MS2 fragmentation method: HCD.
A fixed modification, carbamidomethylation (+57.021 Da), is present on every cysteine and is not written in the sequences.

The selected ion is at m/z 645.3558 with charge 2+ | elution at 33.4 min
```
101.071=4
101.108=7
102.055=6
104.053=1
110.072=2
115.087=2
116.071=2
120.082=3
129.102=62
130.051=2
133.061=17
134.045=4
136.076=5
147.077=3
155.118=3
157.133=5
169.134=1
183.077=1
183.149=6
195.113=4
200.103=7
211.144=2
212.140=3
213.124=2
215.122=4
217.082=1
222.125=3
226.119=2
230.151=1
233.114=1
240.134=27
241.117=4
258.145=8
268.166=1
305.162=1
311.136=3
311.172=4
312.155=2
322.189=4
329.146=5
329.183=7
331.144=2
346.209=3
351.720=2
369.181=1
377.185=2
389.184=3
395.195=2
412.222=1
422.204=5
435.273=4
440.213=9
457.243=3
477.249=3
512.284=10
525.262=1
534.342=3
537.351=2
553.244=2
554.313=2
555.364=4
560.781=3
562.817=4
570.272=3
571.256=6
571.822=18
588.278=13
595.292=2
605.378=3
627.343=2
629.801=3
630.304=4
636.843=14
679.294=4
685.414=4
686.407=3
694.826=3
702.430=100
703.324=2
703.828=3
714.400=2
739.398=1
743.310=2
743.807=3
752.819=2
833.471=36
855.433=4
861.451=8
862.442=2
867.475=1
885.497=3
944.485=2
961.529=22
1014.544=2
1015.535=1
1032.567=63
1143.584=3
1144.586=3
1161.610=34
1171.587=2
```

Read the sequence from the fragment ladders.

Precursor neutral mass is 1288.697 Da (m/z 645.3558, charge state 2+).

For the y series, read from the C-terminus and start from water plus a proton (19.018):
y2 322.189: +303.171 = a mass that would fit F + R
y3 435.273: +113.084 = L/I
y4 534.342: +99.069 = V
y5 605.378: +71.036 = A
y6 702.430: +97.052 = P
y7 833.471: +131.041 = M
y8 961.529: +128.058 = Q
y9 1032.567: +71.038 = A
y10 1161.610: +129.043 = E
Delta mass, final y ion to intact peptide (MH+): 128.09 = K

b ions read from the N-terminal end; the starting point is a proton (1.007):
b2 258.145: +257.138 = a mass that would fit E + K, or R + T
b3 329.183: +71.038 = A
b4 457.243: +128.060 = Q
b5 588.278: +131.035 = M
b ion 855.433: +267.155 = unidentified residues
Beyond the last b ion, up to the whole peptide (MH+, less water): 416.26 = unidentified residues

Together the steps give KEAQMPAVL[303.171], with each open stretch written as its mass. Each L may be isoleucine.

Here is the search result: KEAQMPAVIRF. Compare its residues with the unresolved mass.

303.171: RF, 303.170 by calculation
The peptide's calculated mass is 1288.696 Da.

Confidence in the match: high, 99%
Peak identities: {"101.071": "immonium Q", "101.108": "a1", "102.055": "immonium E", "104.053": "immonium M", "120.082": "immonium F", "200.103": "int(AQ)", "230.151": "a2", "240.134": "b2-18", "241.117": "b2-17", "258.145": "b2", "268.166": "int(PAV)", "305.162": "y2-17", "311.136": "int(EAQ-18)", "311.172": "b3-18", "312.155": "b3-17", "322.189": "y2", "329.146": "int(EAQ)", "329.183": "b3", "331.144": "int(AQM)", "351.720": "y6^2", "435.273": "y3", "440.213": "b4-17", "457.243": "b4", "534.342": "y4", "537.351": "int(PAVIR)", "562.817": "b10^2", "570.272": "b5-18", "571.256": "b5-17", "588.278": "b5", "605.378": "y5", "636.843": "prec-17^2", "702.430": "y6", "833.471": "y7", "855.433": "b8", "961.529": "y8", "1015.535": "y9-17", "1032.567": "y9", "1144.586": "y10-17", "1161.610": "y10"}